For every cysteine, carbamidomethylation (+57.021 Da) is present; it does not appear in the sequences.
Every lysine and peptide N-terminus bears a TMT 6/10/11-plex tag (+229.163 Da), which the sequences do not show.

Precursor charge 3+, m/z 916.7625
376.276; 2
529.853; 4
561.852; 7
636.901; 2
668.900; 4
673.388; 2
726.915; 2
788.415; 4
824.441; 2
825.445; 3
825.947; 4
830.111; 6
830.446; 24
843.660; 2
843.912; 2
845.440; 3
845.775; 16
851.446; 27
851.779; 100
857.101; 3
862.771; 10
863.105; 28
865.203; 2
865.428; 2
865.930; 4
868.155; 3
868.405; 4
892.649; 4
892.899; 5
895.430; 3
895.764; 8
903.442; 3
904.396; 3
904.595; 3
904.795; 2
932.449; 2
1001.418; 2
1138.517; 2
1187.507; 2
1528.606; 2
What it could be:
1) NIFS(+79.97)DDES(+79.97)DVDKEM(+15.99)IK (prob. 90%)
Formula: C103[13C]12H187N22[15N]3O45P2S | Precursor error: +1.2 ppm | Bonds covered: 4 of 15 | Neutral mass: 2747.266 Da
Identified fragments: 376.276: y1+, 529.853: y5-CH4SO++, 561.852: y5++, 636.901: y7-CH4SO++, 668.900: y7++, 673.388: b4-H3PO4+, 788.415: b5-H3PO4+, 825.445: y10-H3PO4++, 825.947: y10-H3PO4++ M+1, 865.428: y10-H2O++, 865.930: y10-NH3++, 895.430: parent-CH4SO+++, 895.764: parent-CH4SO+++ M+1, 903.442: b6-H3PO4+, 1001.418: b6+, 1528.606: b11-H3PO4+

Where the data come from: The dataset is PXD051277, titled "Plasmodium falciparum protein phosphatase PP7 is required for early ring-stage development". This sample is of Plasmodium falciparum 3D7 origin. The study examines the role of the calcium-dependent phosphatase PP7 in asexual blood-stage Plasmodium falciparum using a rapamycin-inducible DiCre gene disruption line. Schizonts from vehicle (DMSO) and rapamycin-treated PP7-HA:loxP parasites (five replicates each) were pooled into one TMT10plex set for phosphoproteomics, so each run mixes both conditions. Recorded for this sample: strain: 3D7 DiCre PP7-HA:loxP; material: schizonts (saponin-lysed parasite pellet); medium: RPMI 1640 with Albumax II in human erythrocytes; extract: SMOAC phosphopeptide enrichment, basic reversed-phase fractionation; tmt channels: vehicle (DMSO) vs rapamycin-induced PP7 disruption, 5 each; fraction: fraction 4. enzyme=trypsin. Data were collected with CID fragmentation on Orbitrap Eclipse.